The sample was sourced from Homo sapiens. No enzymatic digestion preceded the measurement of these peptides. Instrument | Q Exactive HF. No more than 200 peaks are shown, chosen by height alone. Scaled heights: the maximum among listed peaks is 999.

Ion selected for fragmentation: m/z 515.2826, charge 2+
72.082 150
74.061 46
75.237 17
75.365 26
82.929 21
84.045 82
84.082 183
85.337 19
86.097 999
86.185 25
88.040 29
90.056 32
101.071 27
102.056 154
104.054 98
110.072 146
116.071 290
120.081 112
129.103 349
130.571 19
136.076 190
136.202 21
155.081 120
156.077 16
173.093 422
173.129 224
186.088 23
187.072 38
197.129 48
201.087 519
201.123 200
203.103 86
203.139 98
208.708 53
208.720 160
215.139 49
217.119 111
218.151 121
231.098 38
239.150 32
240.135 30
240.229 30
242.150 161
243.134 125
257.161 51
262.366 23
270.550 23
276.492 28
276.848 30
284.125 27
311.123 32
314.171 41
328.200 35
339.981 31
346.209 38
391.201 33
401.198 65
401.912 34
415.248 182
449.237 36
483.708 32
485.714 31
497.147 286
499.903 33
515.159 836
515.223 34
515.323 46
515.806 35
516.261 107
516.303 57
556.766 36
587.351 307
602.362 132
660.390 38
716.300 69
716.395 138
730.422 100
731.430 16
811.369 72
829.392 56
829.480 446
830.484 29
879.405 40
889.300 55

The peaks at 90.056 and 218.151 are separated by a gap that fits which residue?
Subtraction gives 128.095, which matches the residue mass of lysine (K) (128.095).

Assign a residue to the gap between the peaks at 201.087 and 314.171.
Gap of 113.084 observed, consistent with residue mass 113.084 for leucine or isoleucine (L/I).

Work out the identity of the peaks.
84.045	imm. E-H2O
84.082	imm. K-NH3
86.097	imm. L/I
90.056	y1
101.071	imm. Q
102.056	imm. E
173.093	a2
187.072	internal EG
201.087	b2
201.123	y2-NH3
215.139	internal EL-CO
218.151	y2
242.150	internal LQ
243.134	internal EL
257.161	internal QK
314.171	b3
328.200	y3-H2O
346.209	y3
415.248	y8 2+
587.351	y6
716.395	y7
829.480	y8
830.484	y8 isotope

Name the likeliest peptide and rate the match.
{"AELEGALQKA": "very strong"}

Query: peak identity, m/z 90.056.
m/z 90.056 corresponds to y1, i.e. the last residue (A), charge 1+.